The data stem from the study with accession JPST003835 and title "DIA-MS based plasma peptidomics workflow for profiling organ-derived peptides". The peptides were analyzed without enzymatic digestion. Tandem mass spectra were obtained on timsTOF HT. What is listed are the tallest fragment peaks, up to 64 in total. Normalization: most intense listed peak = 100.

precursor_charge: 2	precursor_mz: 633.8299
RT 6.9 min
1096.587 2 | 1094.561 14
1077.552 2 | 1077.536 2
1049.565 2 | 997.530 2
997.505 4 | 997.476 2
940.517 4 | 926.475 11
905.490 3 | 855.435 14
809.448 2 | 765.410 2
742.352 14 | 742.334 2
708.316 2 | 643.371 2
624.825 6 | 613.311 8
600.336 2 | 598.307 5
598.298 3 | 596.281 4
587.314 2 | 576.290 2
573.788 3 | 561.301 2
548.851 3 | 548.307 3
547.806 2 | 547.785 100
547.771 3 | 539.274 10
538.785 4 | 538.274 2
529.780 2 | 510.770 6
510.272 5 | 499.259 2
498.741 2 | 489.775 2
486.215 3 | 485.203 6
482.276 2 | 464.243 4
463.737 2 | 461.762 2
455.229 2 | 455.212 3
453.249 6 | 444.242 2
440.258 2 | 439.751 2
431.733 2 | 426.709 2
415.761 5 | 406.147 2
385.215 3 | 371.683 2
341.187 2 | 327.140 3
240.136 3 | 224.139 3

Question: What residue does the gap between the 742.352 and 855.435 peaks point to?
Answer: The observed gap, 113.083, agrees with the residue mass of leucine or isoleucine (L/I), 113.084.

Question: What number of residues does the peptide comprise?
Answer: A total of 13 residues.

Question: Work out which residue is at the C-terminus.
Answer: Glycine [G].

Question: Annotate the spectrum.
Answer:
327.140  y3
485.203  y5
613.311  y6
742.352  y7
371.683  y7 2+
855.435  y8
926.475  y9
463.737  y9 2+
997.505  y10
499.259  y10 2+
1094.561  y11
547.785  y11 2+
598.307  y12 2+
341.187  b4
940.517  b10
1077.552  b11
596.281  y6-NH3
455.229  y9-NH3 2+
1077.536  y11-NH3
538.785  y11-H2O 2+
539.274  y11-NH3 2+
765.410  b8-NH3
461.762  b10-H2O 2+
587.314  b12-H2O 2+
624.825  prec-H2O 2+
240.136  internal-PAA

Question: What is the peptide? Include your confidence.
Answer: ATPAALEKGTHNG
Estimated confidence: 0.99
Other candidates: none

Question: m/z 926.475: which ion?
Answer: m/z 926.475 is labelled y9, which refers to the last 9 residues (ALEKGTHNG), charge 1+.

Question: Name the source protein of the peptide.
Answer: Hepatic sodium/bile acid cotransporter (Slc10a1, O08705), residues 329 to 341.